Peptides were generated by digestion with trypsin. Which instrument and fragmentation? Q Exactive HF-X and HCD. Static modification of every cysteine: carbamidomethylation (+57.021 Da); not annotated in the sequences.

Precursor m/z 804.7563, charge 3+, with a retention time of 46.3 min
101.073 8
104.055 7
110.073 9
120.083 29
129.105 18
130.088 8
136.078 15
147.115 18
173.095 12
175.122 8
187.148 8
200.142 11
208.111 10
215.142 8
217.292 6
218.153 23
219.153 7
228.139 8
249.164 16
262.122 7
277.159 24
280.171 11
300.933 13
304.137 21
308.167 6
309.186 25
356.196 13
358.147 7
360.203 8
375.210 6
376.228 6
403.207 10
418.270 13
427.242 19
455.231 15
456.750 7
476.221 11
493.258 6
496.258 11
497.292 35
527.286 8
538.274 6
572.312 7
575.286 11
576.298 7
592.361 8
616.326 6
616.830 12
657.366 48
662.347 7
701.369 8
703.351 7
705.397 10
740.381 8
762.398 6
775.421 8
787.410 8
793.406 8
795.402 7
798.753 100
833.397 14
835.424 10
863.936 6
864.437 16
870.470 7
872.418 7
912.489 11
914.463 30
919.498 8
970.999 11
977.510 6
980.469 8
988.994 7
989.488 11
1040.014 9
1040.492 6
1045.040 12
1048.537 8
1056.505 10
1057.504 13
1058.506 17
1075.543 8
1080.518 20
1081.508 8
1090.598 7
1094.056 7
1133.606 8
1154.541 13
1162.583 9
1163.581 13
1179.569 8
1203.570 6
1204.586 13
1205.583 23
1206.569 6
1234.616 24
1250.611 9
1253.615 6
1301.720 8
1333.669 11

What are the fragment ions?
  147.115 y1
  218.153 y2
  418.270 y4
  662.347 y6
  775.421 y7
  912.489 y8
  456.750 y8++
  1075.543 y9
  538.274 y9++
  1162.583 y10
  835.424 y14++
  863.936 y15++
  914.463 y16++
  970.999 y17++
  1094.056 y19++
  1048.537 b18++
  129.105 y1-H2O
  130.088 y1-NH3
  200.142 y2-H2O
  1058.506 y9-NH3
  1133.606 y20-H2O++
  208.111 b2-H2O
  308.167 b3-NH3
  455.231 b4-NH3
  496.258 b9-H2O++
  616.830 b11-H2O++
  988.994 b17-H2O++
  989.488 b17-NH3++
  1040.014 b18-NH3++
  101.073 a1
  798.753 parent-H2O+++
  110.073 imm. H
  120.083 imm. F
  136.078 imm. Y
  1163.581 y10 13C

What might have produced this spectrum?
- QPVFITGHEIQSYHLEDTVAK - 99%
Probably co-isolated: TAMVFGQMNEPPGAR/2 at m/z 803.39, with b2 173.095, y1 175.122, b3 304.137, b4 403.207, y5 497.292, y7 740.381, y10 1056.505, y11 1203.570